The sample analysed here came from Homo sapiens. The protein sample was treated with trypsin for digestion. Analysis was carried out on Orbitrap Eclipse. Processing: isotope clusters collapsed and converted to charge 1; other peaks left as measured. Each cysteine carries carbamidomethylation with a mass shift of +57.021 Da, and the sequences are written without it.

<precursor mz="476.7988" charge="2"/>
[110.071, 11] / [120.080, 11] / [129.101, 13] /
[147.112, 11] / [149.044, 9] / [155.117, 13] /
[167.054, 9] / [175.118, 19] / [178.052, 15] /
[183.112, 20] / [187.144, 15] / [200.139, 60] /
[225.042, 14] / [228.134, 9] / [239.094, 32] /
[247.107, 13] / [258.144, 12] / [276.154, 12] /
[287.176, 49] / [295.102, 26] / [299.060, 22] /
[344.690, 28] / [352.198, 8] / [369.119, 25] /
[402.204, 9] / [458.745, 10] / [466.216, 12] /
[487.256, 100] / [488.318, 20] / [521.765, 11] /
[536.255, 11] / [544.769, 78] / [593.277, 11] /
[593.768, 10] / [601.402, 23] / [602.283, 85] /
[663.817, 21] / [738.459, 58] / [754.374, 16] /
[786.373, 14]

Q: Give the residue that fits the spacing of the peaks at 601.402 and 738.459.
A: The distance between the peaks is 137.057, which fits the residue mass of histidine (H), 137.059.

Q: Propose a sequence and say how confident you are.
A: TLHLTVLR (confidence 98%)

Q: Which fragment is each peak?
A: imm(H) (110.071) | y1 (175.118) | a2 (187.144) | b3 (352.198) | y4 (488.318) | y5 (601.402) | y6 (738.459)

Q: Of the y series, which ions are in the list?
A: y1, y4, y5 and y6.